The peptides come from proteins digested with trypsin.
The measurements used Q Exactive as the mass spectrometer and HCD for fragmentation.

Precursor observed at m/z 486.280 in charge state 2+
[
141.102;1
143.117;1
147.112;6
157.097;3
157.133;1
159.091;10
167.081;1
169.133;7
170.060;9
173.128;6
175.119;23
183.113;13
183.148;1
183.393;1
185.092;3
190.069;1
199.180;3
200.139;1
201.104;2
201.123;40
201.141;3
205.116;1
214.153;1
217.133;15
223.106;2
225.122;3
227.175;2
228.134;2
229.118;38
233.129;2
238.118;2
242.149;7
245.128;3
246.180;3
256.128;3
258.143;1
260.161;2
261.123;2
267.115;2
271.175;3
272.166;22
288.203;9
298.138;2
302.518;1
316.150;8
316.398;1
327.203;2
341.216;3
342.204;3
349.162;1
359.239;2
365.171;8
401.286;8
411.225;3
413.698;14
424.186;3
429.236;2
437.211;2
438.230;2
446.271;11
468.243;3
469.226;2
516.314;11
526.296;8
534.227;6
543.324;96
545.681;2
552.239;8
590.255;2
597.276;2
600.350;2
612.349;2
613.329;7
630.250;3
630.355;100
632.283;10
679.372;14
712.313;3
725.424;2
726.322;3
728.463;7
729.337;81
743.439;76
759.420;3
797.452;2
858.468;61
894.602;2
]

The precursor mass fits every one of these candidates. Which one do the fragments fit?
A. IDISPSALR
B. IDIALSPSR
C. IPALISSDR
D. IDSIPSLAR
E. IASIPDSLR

A

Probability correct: 0.99
Explained peaks: 157.097 = internal-SP-CO, 167.081 = internal-SP-H2O, 175.119 = y1, 185.092 = internal-SP, 201.123 = a2, 229.118 = b2, 238.118 = internal-PSA-H2O, 256.128 = internal-PSA, 271.175 = y2-NH3, 272.166 = y5^2, 288.203 = y2, 298.138 = internal-DIS-H2O, 316.150 = internal-DIS, 342.204 = b3, 359.239 = y3, 411.225 = b4-H2O, 429.236 = b4, 446.271 = y4, 526.296 = b5, 543.324 = y5, 612.349 = y6-H2O, 613.329 = b6, 630.355 = y6, 725.424 = y7-H2O, 743.439 = y7, 797.452 = b8, 858.468 = y8